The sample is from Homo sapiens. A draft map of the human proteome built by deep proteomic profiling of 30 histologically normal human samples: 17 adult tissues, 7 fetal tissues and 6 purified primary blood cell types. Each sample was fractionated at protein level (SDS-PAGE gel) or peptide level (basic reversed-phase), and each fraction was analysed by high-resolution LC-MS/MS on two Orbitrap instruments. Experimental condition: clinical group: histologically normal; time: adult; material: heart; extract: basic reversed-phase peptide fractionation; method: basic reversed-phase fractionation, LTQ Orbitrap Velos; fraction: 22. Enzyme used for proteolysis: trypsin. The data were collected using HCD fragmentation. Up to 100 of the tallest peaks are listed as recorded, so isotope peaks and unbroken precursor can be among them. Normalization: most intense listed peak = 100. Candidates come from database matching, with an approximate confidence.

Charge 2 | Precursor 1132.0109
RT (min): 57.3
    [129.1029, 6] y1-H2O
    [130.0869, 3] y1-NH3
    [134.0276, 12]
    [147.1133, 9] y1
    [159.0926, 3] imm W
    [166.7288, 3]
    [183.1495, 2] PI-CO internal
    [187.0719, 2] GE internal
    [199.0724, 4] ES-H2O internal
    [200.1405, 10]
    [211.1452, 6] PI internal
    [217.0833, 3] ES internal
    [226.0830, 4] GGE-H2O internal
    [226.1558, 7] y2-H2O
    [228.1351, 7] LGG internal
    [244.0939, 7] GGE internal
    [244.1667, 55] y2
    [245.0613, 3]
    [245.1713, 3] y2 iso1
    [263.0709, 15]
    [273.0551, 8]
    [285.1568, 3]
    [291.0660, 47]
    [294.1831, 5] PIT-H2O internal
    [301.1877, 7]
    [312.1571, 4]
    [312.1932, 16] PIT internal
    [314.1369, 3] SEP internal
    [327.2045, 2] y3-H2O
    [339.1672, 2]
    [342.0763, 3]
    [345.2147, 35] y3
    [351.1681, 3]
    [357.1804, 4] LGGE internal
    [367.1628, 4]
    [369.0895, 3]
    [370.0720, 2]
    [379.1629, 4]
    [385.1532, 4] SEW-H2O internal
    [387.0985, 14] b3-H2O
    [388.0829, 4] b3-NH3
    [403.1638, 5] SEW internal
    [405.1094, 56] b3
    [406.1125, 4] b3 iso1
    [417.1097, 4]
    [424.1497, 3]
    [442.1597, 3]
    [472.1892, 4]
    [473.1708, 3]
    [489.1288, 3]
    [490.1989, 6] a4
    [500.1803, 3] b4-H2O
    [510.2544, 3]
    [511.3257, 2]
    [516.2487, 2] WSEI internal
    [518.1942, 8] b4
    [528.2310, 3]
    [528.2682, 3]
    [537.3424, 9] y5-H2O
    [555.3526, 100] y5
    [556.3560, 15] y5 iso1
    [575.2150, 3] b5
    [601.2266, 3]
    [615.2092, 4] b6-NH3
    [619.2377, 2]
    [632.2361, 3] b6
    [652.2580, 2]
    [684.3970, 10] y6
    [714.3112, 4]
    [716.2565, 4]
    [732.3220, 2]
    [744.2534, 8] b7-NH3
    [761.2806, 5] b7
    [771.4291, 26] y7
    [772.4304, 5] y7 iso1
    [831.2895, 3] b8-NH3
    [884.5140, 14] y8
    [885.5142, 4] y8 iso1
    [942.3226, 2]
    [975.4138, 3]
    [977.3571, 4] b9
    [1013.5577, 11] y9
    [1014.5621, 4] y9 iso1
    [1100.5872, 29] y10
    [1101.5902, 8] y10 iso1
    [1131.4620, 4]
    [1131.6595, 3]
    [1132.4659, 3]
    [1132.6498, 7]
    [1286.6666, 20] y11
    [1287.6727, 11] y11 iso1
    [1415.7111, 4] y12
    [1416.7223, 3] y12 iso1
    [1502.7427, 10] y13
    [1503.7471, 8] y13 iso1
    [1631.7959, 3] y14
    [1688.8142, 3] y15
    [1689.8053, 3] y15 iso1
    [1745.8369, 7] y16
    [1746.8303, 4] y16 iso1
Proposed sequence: C(+57.02)EN(+0.98)LGGESEWSEISEPITPK
Estimated confidence: firm
PTMs: carbamidomethylation on C1 and deamidation on N3 | Monoisotopic mass: 2261.9998 Da | Intensity explained: 76% | Bonds covered: 16 of 19 | Organism: Homo sapiens | Residues the ladder does not order: C1-N3, P16-I17